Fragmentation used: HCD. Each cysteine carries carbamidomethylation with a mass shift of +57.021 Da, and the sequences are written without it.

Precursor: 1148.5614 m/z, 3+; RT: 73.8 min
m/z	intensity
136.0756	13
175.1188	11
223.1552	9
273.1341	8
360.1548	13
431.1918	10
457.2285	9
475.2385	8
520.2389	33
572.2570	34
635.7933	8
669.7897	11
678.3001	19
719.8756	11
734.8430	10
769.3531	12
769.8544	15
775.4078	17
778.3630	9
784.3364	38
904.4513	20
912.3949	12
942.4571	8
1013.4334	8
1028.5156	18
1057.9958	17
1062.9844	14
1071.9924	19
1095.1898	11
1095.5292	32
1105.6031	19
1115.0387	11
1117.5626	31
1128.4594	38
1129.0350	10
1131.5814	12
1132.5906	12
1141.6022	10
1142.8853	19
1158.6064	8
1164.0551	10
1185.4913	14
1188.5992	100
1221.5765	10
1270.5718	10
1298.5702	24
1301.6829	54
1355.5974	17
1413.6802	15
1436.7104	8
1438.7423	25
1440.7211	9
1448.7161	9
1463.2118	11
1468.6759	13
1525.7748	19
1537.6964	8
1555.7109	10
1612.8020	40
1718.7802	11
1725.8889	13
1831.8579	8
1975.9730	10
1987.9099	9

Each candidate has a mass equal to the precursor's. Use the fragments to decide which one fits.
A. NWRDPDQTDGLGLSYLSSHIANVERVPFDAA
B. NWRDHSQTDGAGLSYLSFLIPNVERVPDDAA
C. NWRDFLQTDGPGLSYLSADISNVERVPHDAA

Answer: A (NWRDPDQTDGLGLSYLSSHIANVERVPFDAA). Matched ions (b and y): 32 for A, 3 for B and 3 for C.

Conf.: firm, 99%
Ion assignments: 520.24 is y(5), 775.41 is y(7), 904.45 is y(8), 1117.56 is y(10), 1188.60 is y(11), 1301.68 is y(12), 1438.74 is y(13), 719.88 is y(13)^2+, 1525.77 is y(14), 1612.80 is y(15), 1725.89 is y(16), 1975.97 is y(18), 1158.61 is y(22)^2+, 1436.71 is y(27)^2+, 457.23 is b(3), 572.26 is b(4), 784.34 is b(6), 912.39 is b(7), 1013.43 is b(8), 1128.46 is b(9), 1185.49 is b(10), 1298.57 is b(11), 1355.60 is b(12), 678.30 is b(12)^2+, 1468.68 is b(13), 734.84 is b(13)^2+, 1555.71 is b(14), 778.36 is b(14)^2+, 1718.78 is b(15), 1831.86 is b(16), 1071.99 is b(19)^2+, 1164.06 is b(21)^2+, 669.79 is b(12)-NH3^2+, 1537.70 is b(14)-H2O, 769.35 is b(14)-H2O^2+, 1987.91 is b(18)-H2O, 1062.98 is b(19)-H2O^2+, 273.13 is a(2), 1270.57 is a(11), 1142.89 is prec-NH3^3+, 360.15 is int(PFD), 431.19 is int(PFDA), 136.08 is imm Y, 769.85 is b(14)-H2O^2+ iso1